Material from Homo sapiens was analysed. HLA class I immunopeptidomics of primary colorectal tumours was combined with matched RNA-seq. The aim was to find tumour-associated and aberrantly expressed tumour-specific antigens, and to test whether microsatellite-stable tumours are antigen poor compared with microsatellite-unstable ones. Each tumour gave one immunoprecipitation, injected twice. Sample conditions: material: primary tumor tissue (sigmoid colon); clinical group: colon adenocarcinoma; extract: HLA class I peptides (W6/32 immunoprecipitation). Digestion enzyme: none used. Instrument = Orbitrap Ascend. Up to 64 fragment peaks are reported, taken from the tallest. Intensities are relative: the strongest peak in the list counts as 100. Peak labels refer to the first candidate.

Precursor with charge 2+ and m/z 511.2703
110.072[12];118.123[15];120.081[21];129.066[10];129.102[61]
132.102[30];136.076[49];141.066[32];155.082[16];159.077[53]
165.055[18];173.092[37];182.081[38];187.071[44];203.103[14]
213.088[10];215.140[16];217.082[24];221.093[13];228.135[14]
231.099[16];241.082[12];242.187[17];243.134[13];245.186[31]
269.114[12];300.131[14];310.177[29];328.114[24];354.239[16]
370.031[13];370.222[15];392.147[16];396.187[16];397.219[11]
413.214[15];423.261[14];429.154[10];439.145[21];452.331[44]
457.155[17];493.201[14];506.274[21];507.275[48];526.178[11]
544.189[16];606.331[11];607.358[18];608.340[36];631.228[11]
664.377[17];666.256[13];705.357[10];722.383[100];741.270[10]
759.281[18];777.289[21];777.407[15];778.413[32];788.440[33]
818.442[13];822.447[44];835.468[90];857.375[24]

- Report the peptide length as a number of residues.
  Residue count: 9.

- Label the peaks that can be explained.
  722.383 (y(6)), 835.468 (y(7)), 159.077 (a(2)), 136.076 (immonium Y), 822.447 (b(8)-H2O), 187.071 (b(2)), 182.081 (y(1)), 608.340 (y(5)), 310.177 (y(2)), 396.187 (b(4)-H2O), 413.214 (int(LNGQ)), 300.131 (int(NGQ)), 423.261 (y(3)), 818.442 (y(7)-NH3), 705.357 (y(6)-NH3)

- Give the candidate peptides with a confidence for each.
  GELNGQLKY (0.99)

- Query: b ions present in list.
  b2.

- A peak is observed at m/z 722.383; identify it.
  The signal at m/z 722.383 corresponds to y(6), namely the last 6 residues (NGQLKY), charge 1+.